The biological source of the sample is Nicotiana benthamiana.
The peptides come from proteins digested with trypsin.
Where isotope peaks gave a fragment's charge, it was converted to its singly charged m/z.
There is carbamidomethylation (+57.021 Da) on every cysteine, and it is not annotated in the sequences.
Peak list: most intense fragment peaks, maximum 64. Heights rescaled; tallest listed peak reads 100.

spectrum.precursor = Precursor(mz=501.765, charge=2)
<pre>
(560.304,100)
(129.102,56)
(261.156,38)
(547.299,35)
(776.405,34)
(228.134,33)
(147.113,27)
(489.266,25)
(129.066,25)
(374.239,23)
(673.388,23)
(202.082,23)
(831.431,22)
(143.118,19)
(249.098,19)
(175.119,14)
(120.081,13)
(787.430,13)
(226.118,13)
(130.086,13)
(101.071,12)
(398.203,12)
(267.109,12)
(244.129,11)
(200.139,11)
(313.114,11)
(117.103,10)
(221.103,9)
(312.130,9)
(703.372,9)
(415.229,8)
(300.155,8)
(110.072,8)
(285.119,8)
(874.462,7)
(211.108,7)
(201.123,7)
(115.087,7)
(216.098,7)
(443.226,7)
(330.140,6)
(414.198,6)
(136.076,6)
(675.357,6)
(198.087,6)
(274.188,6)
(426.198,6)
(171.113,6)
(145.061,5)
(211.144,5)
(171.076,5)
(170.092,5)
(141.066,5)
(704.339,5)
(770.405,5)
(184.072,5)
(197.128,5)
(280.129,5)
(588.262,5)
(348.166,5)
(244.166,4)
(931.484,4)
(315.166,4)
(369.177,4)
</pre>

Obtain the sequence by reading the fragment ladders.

Charge 2+ and m/z 501.765 put the neutral mass of the precursor at 1001.515 Da.

Beginning at water plus a proton (19.018), read the y ions from the C-terminus:
y1 147.113: +128.095 = K
y2 261.156: +114.043 = N
y3 374.239: +113.083 = L/I
y4 489.266: +115.027 = D
y5 560.304: +71.038 = A
y6 673.388: +113.084 = L/I
y7 787.430: +114.042 = N
y8 874.462: +87.032 = S
y9 931.484: +57.022 = G
MH+ - last y ion: 71.04 = A

Beginning at a proton (1.007), read the b ions from the N-terminus:
b? 129.066: +128.059 = a gap that fits Q, or A + G (order open)
b? 216.098: +87.032 = S
b? 330.140: +114.042 = N
b? 443.226: +113.086 = L/I

This spectrum was matched to AGSNIADINK, which has a computed mass of 1001.514 Da. Telling L from I takes more than these masses.

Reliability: 99%
Matched peaks: 560.304: y(5), 129.102: y(1)-H2O, 261.156: y(2), 228.134: int. NI, 147.113: y(1), 489.266: y(4), 129.066: b(2), 374.239: y(3), 673.388: y(6), 202.082: int. SN, 787.430: y(7), 130.086: y(1)-NH3, 101.071: a(2), 244.129: y(2)-NH3, 200.139: int. NI-CO, 313.114: b(4)-NH3, 312.130: b(4)-H2O, 415.229: a(5), 300.155: int. IAD, 874.462: y(8), 216.098: b(3), 443.226: b(5), 330.140: b(4), 414.198: int. NIAD, 198.087: b(3)-H2O, 426.198: b(5)-NH3, 145.061: int. GS, 770.405: y(7)-NH3, 184.072: int. SN-H2O, 931.484: y(9), 315.166: int. SNI